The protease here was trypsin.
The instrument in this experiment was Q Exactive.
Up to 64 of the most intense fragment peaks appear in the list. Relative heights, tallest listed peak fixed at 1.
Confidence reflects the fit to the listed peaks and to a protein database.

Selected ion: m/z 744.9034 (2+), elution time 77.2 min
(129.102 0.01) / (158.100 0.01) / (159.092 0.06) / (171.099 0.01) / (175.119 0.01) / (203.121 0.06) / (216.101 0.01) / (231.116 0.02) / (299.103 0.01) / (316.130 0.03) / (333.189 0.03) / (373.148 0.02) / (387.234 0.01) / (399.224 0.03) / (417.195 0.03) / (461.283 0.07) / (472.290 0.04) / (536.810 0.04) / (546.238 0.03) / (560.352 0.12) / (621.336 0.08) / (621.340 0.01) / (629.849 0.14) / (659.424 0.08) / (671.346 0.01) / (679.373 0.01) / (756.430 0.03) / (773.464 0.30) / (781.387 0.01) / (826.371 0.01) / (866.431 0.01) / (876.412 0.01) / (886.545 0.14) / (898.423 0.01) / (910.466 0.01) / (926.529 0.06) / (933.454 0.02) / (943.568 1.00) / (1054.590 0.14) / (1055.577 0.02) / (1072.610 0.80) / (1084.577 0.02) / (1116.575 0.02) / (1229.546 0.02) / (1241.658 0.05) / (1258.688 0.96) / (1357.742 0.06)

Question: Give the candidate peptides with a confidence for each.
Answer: MVWEGLNVVKTGR
Certainty: high, 99%

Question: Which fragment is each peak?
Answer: y1 at 175.119 | y3 at 333.189 | y4 at 461.283 | y5 at 560.352 | y6 at 659.424 | y7 at 773.464 | y7++ at 387.234 | y8 at 886.545 | y9 at 943.568 | y9++ at 472.290 | y10 at 1072.610 | y10++ at 536.810 | y11 at 1258.688 | y11++ at 629.849 | b2 at 231.116 | b3 at 417.195 | b4 at 546.238 | y7-NH3 at 756.430 | y10-NH3 at 1055.577 | y11-NH3 at 1241.658 | y11-NH3++ at 621.336 | a2 at 203.121 | internal-WE at 316.130 | internal-WEG at 373.148 | Imm-W at 159.092